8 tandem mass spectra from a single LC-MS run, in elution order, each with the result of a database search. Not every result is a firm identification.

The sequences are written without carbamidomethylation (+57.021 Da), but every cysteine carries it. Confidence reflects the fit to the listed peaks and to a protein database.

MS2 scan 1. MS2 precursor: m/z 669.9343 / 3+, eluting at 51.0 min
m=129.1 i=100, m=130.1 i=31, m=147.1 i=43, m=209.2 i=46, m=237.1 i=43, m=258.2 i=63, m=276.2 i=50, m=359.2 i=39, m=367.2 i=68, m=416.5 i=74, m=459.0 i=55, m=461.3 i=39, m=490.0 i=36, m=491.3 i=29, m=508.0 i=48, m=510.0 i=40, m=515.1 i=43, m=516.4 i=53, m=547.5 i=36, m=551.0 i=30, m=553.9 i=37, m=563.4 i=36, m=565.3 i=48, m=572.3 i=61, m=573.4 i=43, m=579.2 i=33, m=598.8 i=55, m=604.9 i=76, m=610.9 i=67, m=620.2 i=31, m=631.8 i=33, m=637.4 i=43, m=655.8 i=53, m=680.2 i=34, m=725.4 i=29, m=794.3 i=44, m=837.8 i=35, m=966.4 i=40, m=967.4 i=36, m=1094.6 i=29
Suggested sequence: HVSRS[Phospho]S[Phospho]DITANDSSDEK - 40%; or HVS[Phospho]RSS[Phospho]DITANDSSDEK - 35%; or HVS[Phospho]RS[Phospho]SDITANDSSDEK - 20%
Protein: Serine/threonine-protein kinase SKY1 (SKY1, Q03656)
Peak annotations under the best match:
* 129.1 = y1-H2O
* 147.1 = y1
* 209.2 = a2
* 237.1 = b2
* 276.2 = y2
* 565.3 = y5
* 572.3 = b9^2
* 637.4 = p-H3PO4^3
* 680.2 = y6
* 794.3 = y7
* 966.4 = y9

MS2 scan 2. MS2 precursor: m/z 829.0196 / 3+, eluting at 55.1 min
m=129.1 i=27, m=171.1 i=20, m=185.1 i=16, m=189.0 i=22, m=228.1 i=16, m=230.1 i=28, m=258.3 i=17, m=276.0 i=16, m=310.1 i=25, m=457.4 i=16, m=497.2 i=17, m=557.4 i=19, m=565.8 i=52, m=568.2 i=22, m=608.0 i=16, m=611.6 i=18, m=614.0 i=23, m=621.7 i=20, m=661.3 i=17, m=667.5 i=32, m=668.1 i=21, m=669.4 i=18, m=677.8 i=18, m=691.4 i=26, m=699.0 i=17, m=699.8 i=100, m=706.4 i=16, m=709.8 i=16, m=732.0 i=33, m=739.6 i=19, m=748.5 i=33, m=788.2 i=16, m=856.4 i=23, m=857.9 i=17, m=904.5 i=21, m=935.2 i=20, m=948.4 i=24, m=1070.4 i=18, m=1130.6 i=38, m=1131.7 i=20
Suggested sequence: MGSTSATS[Phospho]KENT[Phospho]PEQDDVATKK - 10%; or MGSTS[Phospho]ATSKENT[Phospho]PEQDDVATKK - 10%; or MGSTSAT[Phospho]SKENT[Phospho]PEQDDVATKK - 10%; or MGST[Phospho]SATSKENT[Phospho]PEQDDVATKK - 5%
Peak annotations under the best match:
* 129.1 = y1-H2O
* 171.1 = b2-H2O
* 189.0 = b2
* 258.3 = y2-NH3 or b3-H2O
* 276.0 = b3
* 565.8 = y10^2
* 661.3 = y6
* 669.4 = b12-H2O^2
* 677.8 = b13-H3PO4^2
* 904.5 = y8
* 1130.6 = y10
* 1131.7 = y10+i

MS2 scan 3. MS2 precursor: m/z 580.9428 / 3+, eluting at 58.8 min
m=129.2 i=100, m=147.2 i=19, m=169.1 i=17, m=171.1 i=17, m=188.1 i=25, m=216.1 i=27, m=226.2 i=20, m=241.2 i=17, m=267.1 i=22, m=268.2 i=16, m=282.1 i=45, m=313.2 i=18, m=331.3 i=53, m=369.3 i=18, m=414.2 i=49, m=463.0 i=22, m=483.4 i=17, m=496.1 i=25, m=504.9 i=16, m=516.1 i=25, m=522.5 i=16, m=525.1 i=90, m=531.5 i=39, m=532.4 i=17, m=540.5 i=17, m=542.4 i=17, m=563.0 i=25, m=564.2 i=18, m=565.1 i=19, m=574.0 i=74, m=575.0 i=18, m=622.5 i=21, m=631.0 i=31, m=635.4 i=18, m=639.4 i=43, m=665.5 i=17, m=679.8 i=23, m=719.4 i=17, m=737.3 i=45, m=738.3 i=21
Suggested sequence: NTS[Phospho]PDPALKPKT[Phospho]PSK - 75%; or NT[Phospho]SPDPALKPKT[Phospho]PSK - 15%
Protein: Origin recognition complex subunit 2 (ORC2, P32833)
Peak annotations under the best match:
* 129.2 = y1-H2O
* 147.2 = y1
* 188.1 = a2
* 216.1 = b2
* 313.2 = y3-H2O
* 331.3 = y3
* 369.3 = y6^2
* 414.2 = y4-H3PO4
* 525.1 = y10-H3PO4^2 or y9^2
* 542.4 = y5-H3PO4 or b10-H2O^2
* 574.0 = y10^2
* 631.0 = y12-H3PO4^2 or y11^2
* 639.4 = y6-H3PO4
* 679.8 = y12^2
* 719.4 = y6-H2O
* 737.3 = y6
* 738.3 = y6+i

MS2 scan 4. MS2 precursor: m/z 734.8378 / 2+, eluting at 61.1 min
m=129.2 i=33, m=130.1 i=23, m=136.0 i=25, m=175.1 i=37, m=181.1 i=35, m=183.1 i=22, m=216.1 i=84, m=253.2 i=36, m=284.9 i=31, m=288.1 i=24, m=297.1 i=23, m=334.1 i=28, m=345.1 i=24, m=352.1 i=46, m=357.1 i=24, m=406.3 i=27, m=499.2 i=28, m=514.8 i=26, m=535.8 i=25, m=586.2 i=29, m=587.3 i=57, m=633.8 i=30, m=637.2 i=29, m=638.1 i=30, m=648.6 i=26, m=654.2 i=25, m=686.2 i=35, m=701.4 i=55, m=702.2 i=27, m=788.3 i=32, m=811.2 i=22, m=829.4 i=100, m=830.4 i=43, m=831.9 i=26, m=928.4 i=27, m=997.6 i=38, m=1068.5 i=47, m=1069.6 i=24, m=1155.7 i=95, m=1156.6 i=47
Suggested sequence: SQSAS[Phospho]VQNANNLR - 50%; or SQS[Phospho]ASVQNANNLR - 45%
Protein: Glutamine sensor PIB2 (PIB2, P53191)
Peak annotations under the best match:
* 175.1 = y1
* 216.1 = b2
* 288.1 = y2
* 357.1 = b4-NH3
* 499.2 = y4-NH3 or y9-H3PO4^2
* 587.3 = y5
* 686.2 = p-H3PO4^2
* 701.4 = y6
* 702.2 = y6+i
* 829.4 = y7
* 830.4 = y7+i
* 928.4 = y8
* 997.6 = y9-H3PO4
* 1068.5 = y10-H3PO4
* 1069.6 = y10-H3PO4+i
* 1155.7 = y11-H3PO4
* 1156.6 = y11-H3PO4+i

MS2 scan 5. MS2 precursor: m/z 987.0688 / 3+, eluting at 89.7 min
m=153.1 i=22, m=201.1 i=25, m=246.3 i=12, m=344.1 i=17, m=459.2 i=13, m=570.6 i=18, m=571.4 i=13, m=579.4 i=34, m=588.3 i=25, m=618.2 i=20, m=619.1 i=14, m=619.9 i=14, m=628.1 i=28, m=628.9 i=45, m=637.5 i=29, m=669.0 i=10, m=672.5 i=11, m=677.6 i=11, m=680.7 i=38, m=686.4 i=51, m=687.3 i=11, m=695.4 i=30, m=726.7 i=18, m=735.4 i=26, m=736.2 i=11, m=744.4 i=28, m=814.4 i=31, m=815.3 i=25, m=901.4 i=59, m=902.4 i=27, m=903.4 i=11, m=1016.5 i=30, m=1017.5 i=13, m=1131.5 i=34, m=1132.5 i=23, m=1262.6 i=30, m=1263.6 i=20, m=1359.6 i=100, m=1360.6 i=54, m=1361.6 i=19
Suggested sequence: ESVHNHS[Phospho]DGDDVDIPMDDSPVNEEAR - 60%; or ES[Phospho]VHNHSDGDDVDIPMDDSPVNEEAR - 30%
Protein: Serine/arginine (SR)-type shuttling mRNA binding protein HRB1 (HRB1, P38922)
Peak annotations under the best match:
* 246.3 = y2
* 588.3 = b11-H3PO4^2
* 618.2 = y5
* 637.5 = b11^2
* 695.4 = b13-H3PO4^2
* 735.4 = b13-H2O^2
* 744.4 = b13^2
* 814.4 = y7
* 901.4 = y8 or y16^2
* 1016.5 = y9
* 1017.5 = y9+i
* 1131.5 = y10
* 1132.5 = y10+i
* 1262.6 = y11
* 1263.6 = y11+i
* 1359.6 = y12
* 1360.6 = y12+i

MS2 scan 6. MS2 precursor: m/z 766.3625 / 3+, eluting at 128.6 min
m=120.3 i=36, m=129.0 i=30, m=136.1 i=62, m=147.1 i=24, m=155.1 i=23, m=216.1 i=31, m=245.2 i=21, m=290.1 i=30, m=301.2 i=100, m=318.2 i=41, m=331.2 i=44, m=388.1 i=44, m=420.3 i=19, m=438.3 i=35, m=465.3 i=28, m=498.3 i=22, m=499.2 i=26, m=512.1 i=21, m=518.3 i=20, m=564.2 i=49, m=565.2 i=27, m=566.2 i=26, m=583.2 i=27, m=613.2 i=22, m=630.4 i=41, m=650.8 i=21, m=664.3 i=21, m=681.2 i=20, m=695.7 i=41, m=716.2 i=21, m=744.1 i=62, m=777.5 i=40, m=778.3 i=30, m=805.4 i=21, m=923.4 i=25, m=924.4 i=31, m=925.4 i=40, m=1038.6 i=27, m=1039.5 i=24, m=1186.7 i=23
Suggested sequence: TNDS[Phospho]SLLPGYMDSATLLHPGK - 50%; or TNDSS[Phospho]LLPGYMDSATLLHPGK - 45%
Protein: Inclusion body clearance protein IML2 (IML2, P47031)
Peak annotations under the best match:
* 129.0 = y1-H2O
* 136.1 = imm. Y
* 147.1 = y1
* 216.1 = b2
* 301.2 = y3
* 331.2 = b3
* 420.3 = y4-H2O
* 438.3 = y4
* 498.3 = b4
* 630.4 = b11^2
* 664.3 = y6
* 681.2 = b6-NH3
* 695.7 = y13^2
* 744.1 = y14^2
* 923.4 = y9
* 1038.6 = y10

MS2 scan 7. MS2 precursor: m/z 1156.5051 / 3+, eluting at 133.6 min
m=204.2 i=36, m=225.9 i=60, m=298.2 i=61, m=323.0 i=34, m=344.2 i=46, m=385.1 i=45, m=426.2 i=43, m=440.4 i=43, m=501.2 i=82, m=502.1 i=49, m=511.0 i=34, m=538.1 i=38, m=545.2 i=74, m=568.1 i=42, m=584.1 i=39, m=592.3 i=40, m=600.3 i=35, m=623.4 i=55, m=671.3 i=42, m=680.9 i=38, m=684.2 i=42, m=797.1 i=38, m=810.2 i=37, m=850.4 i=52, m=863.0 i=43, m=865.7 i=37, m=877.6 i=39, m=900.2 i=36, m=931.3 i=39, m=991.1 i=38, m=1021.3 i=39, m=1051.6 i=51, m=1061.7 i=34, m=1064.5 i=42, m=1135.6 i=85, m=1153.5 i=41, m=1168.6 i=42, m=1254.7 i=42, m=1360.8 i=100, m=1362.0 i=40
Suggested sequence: FGAS[Phospho]EASS[Phospho]PYGQSM[Oxidation]LDMTAPQPTSHIVPTQR - 15%; or FGASEASS[Phospho]PYGQS[Phospho]M[Oxidation]LDMTAPQPTSHIVPTQR - 10%; or FGASEASS[Phospho]PYGQSM[Oxidation]LDMT[Phospho]APQPTSHIVPTQR - 5%
Peak annotations under the best match:
* 501.2 = y4
* 545.2 = b6-H3PO4
* 600.3 = y5
* 850.4 = y7
* 1135.6 = y10
* 1360.8 = y12
* 1362.0 = y12+i

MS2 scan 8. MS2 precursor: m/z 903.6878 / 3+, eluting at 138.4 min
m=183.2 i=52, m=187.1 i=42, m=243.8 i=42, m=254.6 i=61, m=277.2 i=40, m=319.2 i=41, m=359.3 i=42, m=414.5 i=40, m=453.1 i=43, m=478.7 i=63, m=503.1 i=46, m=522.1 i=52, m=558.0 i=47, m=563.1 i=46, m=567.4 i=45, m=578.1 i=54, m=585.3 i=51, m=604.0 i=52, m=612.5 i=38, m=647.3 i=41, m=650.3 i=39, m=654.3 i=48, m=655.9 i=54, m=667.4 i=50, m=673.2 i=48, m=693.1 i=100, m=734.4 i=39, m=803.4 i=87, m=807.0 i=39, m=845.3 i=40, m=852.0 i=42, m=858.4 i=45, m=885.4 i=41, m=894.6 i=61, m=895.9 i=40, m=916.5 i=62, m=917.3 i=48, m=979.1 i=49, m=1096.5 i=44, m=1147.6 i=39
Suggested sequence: DVS[Phospho]PDPIFS[Phospho]PDPADDSSNTSDAGSR - 80%
Peak annotations:
* 187.1 = a2
* 319.2 = y3
* 693.1 = y7
* 1096.5 = y11

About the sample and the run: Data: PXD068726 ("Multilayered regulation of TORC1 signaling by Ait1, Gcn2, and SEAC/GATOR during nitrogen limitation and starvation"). The sample comes from Saccharomyces cerevisiae. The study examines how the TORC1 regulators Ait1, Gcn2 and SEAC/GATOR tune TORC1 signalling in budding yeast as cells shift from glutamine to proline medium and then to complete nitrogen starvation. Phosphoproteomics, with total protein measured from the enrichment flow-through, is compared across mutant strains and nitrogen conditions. Digestion was done with trypsin. What were the spectra measured on? Orbitrap Fusion Lumos. The fragment scans are low resolution (about ±0.5 m/z).